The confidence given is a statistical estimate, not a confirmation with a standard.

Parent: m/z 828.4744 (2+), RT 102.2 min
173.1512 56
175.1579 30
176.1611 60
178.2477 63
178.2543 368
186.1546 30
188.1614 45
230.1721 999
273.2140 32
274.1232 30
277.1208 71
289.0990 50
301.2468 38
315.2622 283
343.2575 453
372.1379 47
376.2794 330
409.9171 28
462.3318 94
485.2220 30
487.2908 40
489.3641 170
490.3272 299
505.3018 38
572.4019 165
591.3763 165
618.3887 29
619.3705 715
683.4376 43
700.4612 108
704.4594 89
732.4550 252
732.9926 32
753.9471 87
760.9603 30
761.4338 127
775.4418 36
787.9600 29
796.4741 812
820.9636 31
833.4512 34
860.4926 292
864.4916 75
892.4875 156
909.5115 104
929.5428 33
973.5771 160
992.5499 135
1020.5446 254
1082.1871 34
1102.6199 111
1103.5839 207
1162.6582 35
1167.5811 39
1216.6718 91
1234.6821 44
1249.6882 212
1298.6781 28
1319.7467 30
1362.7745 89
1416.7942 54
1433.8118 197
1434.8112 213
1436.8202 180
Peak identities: 376.2794: y1, 489.3641: y2, 343.2575: b1, 490.3272: b2, 619.3705: b3, 732.4550: b4, 892.4875: b5, 1020.5446: b6, 1167.5811: b7, 572.4019: y3-CH4SO, 618.3887: y3-H2O, 700.4612: y4-CH4SO, 860.4926: y5-CH4SO, 973.5771: y6-CH4SO, 1102.6199: y7-CH4SO, 1249.6882: y8-CH4SO, 1103.5839: b7-CH4SO, 1216.6718: b8-CH4SO, 315.2622: a1, 462.3318: a2, 591.3763: a3, 704.4594: a4, 864.4916: a5, 992.5499: a6, 796.4741: parent-CH4SO++, 230.1721: whole tag
Sequence: [TMT6plex]-LFEIC[Carbamidomethyl]QM[Oxidation]LK[TMT6plex] (99%)
PTMs: a TMT 6/10/11-plex tag on the N-terminus, carbamidomethylation on C5, oxidation on M7 and a TMT 6/10/11-plex tag on K9; Molecular formula: C69[13C]8H128N14[15N]2O19S2; Precursor error: +9.1 ppm; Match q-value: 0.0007; From protein: Cobalamin B12-binding domain protein (Dhaf_2929, B8FYM9); Precursor neutral mass: 1654.934 Da; Order not fixed by the main ion series: none

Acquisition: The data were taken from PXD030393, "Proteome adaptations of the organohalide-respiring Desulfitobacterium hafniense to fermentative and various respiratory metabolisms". The sample is from Desulfitobacterium hafniense DCB-2. Conditions of this sample: strain: DCB-2; material: cells; extract: OFF-Gel peptide fraction; fraction: 07. The protease here was trypsin. Setup: Orbitrap Fusion Lumos, HCD.